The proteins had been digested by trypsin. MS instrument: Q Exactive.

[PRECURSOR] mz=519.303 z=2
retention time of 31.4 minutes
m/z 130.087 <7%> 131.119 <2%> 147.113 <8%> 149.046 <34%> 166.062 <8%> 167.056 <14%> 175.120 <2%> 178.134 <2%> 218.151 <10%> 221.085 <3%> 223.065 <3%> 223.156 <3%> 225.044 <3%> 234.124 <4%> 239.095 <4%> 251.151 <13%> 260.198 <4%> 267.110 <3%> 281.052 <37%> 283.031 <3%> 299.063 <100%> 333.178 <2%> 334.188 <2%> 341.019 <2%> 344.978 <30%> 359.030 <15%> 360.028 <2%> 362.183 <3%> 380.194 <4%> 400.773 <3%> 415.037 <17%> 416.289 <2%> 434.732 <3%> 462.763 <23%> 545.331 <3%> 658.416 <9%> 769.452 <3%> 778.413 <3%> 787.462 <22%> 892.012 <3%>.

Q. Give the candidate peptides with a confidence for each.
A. IHELEK(+27.99)IK - 0.90

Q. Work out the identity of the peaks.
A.
- y_1-NH3, 130.087
- y_1, 147.113
- a_2, 223.156
- b_2, 251.151
- y_2, 260.198
- b_3-H2O, 362.183
- b_3, 380.194
- y_3, 416.289
- y_7²⁺, 462.763
- y_4, 545.331
- y_5, 658.416
- y_6-H2O, 769.452
- b_6, 778.413
- y_6, 787.462

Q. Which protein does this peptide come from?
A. Myosin-2 (Myh2, G3UW82), residues 1530 to 1537; number of other genes with the same peptide: 3.

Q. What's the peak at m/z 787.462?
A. m/z 787.462 is due to y_6, that is, the last 6 residues (ELEKIK), charge 1+.